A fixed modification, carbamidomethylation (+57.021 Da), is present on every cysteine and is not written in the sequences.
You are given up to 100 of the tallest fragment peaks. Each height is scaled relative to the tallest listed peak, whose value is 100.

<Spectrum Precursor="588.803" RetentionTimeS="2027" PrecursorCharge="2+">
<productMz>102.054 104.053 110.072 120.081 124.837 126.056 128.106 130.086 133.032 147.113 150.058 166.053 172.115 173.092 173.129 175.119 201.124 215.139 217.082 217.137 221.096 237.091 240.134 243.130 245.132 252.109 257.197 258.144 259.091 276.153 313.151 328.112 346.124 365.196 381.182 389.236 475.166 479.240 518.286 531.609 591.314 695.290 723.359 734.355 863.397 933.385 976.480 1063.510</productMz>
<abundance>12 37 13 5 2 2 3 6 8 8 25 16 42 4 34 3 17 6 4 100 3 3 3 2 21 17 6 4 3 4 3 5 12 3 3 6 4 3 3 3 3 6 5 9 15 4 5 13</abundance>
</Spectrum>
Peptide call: ISIESEEIEK [99%]
Matched intensity: 30%
Bonds covered: 8 of 9
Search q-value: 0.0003
Precursor neutral mass: 1175.591 Da
Peak identities: 102.054: imm(E), 130.086: y1-17, 147.113: y1, 173.129: a2, 201.124: b2, 258.144: y2-18, 276.153: y2, 328.112: int(ESE-18), 346.124: int(ESE), 389.236: y3, 475.166: int(ESEE), 518.286: y4, 734.355: y6, 863.397: y7, 976.480: y8, 1063.510: y9

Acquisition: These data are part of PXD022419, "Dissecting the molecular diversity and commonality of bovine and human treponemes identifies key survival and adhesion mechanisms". Sample details: organism: Treponema pedis; material: cell pellet. Cleaved with trypsin. Spectra from Q Exactive.